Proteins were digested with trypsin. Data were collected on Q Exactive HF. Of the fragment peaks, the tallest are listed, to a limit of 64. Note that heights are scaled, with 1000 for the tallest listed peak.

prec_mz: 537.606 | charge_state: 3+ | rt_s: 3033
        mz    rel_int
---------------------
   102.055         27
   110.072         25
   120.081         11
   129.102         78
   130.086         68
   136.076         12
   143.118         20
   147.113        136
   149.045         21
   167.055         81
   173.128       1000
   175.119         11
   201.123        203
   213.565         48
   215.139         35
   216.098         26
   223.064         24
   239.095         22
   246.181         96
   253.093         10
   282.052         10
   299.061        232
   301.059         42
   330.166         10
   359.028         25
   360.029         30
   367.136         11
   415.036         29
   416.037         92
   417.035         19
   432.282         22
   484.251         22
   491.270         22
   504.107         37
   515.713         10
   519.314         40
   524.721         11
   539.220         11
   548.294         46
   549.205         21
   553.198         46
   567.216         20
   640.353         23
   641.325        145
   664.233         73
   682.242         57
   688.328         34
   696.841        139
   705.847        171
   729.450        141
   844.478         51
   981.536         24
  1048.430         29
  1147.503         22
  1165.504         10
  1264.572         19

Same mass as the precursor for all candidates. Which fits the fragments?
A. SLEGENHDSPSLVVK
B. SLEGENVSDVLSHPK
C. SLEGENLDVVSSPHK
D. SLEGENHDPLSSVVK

D
Per candidate, the matched b and y ions number 12 for A, 8 for B, 8 for C and 14 for D.

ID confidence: 0.99
Fragment annotation: 147.113 y1 +K, 246.181 y2 +V, 173.128 y3++ +V, 432.282 y4 +S, 519.314 y5 +S, 729.450 y7 +PL, 844.478 y8 +D, 981.536 y9 +H, 491.270 y9++, 548.294 y10++ +N, 641.325 y12++ +GE, 705.847 y13++ +E, 201.123 b2 +SL, 330.166 b3 +E, 129.102 y1-H2O, 130.086 y1-NH3, 696.841 y13-H2O++, 253.093 int(HD), 367.136 int(NHD), 102.055 Imm-E, 110.072 Imm-H